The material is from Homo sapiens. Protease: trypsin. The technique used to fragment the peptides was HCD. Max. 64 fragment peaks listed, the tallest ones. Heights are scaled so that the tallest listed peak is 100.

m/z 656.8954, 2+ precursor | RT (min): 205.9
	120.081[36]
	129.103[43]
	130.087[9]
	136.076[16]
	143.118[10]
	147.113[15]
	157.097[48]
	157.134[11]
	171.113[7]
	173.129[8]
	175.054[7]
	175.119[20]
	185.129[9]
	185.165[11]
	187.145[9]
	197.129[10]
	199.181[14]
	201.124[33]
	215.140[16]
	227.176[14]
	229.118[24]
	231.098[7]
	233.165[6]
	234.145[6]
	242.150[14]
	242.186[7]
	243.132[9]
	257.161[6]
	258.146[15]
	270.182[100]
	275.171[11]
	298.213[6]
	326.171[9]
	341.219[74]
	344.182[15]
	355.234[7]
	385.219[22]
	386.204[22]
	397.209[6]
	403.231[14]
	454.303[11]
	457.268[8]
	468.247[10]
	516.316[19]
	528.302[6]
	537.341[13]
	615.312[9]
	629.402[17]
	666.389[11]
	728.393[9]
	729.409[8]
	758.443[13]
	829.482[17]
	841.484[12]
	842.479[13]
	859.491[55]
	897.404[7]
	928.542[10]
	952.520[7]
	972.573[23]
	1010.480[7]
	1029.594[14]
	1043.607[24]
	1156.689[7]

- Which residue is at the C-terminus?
  K, lysine.

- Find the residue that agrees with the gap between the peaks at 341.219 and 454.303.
  The difference is 113.084, which corresponds to leucine or isoleucine (L/I), residue mass 113.084.

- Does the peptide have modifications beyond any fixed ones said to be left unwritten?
  Yes. Modification entry: carbamylation on the N-terminus.

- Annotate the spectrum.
  b2: 270.182
b3: 341.219
y7: 859.491
b1: 157.097
a1: 129.103
y9: 1043.607
y8: 972.573
y3-NH3: 386.204
y3-H2O: 385.219
y4: 516.316
y5: 629.402
int IT: 215.140
y1: 147.113
y2-NH3: 258.146
int ITE: 344.182
int LL-CO: 199.181
int LQ: 242.150
int LL: 227.176
y3: 403.231
y6: 758.443
b5-H2O: 537.341
y7-H2O: 841.484
b4: 454.303
b6-H2O: 666.389
y2: 275.171
int LA-CO: 157.134
int IT-H2O: 197.129
int LA: 185.129
int ITE-H2O: 326.171
int EL: 243.132
int IT-CO: 187.145
y1-NH3: 130.087
int ITEL: 457.268
y10: 1156.689
int TE: 231.098
int LLQ: 355.234
a2: 242.186
int LAI: 298.213
y2-H2O: 257.161

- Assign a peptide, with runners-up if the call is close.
  1) [Carbamyl]-LLAITELLQQK	very strong

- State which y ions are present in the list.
  y1, y2, y3, y4, y5, y6, y7, y8, y9 and y10.

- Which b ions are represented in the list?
  b1, b2, b3 and b4.